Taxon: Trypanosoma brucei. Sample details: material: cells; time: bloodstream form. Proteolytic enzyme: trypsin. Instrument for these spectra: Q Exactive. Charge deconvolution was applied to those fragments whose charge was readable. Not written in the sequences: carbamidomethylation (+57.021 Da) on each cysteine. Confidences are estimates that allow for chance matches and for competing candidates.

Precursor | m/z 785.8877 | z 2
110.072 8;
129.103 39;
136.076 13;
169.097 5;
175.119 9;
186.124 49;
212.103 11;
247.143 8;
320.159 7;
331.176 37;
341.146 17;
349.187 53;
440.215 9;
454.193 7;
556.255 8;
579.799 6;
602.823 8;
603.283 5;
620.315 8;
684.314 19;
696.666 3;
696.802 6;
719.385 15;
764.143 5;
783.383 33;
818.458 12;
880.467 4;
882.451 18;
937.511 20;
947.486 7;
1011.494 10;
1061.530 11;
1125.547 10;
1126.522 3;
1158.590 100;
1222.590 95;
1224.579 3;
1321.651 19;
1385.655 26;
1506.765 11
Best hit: GKYPNEVVQYM[Oxidation]AR
Probability correct: 99%
Chemical formula: C69H107N19O21S
Mass error: -0.1 ppm
Matched intensity: 79%
Backbone bonds with an ion: 9 of 12
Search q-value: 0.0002
Precursor neutral mass: 1569.761 Da
Residues the ladder does not order: G1-K2, Y10-A12
Assigned peaks: y1 = 175.119, y4 = 556.255, y5 = 684.314, y6 = 783.383, y7 = 882.451, y8 = 1011.494, y9 = 1125.547, y10 = 1222.590, y11 = 1385.655, b2 = 186.124, b3 = 349.187, y5-CH4SO = 620.315, y6-CH4SO = 719.385, y7-CH4SO = 818.458, y10-CH4SO = 1158.590, y10-NH3²⁺ = 603.283, y11-CH4SO = 1321.651, b2-NH3 = 169.097, b3-H2O = 331.176, internal PN = 212.103, internal PNE = 341.146, internal PNEV = 440.215, immonium Y = 136.076